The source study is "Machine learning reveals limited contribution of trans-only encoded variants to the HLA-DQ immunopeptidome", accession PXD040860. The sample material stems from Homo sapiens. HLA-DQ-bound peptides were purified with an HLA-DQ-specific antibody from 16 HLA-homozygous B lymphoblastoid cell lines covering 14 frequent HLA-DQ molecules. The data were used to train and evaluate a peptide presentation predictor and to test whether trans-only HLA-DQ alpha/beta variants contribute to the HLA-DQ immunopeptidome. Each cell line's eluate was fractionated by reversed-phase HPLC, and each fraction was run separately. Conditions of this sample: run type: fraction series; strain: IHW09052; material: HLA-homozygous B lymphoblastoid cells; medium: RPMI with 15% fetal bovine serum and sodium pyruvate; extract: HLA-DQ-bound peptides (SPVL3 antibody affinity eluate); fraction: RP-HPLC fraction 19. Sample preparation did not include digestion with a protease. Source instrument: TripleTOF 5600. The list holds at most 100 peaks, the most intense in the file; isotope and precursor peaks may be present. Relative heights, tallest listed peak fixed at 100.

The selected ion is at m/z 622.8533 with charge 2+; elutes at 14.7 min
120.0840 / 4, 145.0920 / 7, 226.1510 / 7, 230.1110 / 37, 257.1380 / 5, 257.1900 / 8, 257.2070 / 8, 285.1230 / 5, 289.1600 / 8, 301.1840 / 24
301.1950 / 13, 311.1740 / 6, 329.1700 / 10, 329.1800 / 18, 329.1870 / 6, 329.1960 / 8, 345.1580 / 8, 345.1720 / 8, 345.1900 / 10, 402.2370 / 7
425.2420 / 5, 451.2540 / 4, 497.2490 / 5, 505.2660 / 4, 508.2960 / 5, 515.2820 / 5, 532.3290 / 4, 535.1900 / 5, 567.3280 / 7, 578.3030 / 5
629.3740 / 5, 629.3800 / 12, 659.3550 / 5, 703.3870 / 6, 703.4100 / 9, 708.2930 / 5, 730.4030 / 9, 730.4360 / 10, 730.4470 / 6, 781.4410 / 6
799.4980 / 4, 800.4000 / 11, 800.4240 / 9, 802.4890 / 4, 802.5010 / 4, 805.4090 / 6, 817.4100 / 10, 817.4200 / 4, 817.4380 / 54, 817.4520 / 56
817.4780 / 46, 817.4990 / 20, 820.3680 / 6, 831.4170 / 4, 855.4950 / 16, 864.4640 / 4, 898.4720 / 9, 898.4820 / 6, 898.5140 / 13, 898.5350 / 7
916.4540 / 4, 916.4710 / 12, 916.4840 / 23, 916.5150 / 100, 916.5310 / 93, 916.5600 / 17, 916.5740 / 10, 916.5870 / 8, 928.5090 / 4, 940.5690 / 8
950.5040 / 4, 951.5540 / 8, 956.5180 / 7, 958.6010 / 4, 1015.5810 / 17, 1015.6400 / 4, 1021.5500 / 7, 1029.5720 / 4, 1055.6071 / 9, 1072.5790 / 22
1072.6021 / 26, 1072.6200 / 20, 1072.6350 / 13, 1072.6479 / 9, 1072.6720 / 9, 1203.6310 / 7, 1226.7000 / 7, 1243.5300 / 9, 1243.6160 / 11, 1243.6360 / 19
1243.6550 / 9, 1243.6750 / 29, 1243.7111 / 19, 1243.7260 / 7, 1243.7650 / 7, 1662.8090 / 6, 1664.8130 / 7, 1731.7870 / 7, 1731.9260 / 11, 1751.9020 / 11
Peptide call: TAGVVSTNLIRN
Confidence: 99%
Calculated mass: 1243.6884 Da | Explained intensity: 27% | Bonds covered: 8 of 11 | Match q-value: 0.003 | Source protein: HLA class II histocompatibility antigen, DP beta 1 chain (HLA-DPB1, P04440) | Organism: Homo sapiens | Neutral mass: 1243.692 Da | Order not shown by the fragments: T1-A2, N8-L9, R11-N12
Annotation: 230.1110 b3, 289.1600 y2, 301.1840 a4, 311.1740 b4-H2O, 329.1800 b4, 402.2370 y3, 508.2960 y9 2+, 515.2820 b6, 629.3740 y5, 800.4240 y7-NH3, 817.4520 y7, 898.5140 y8-H2O, 916.5150 y8, 1015.5810 y9, 1072.6021 y10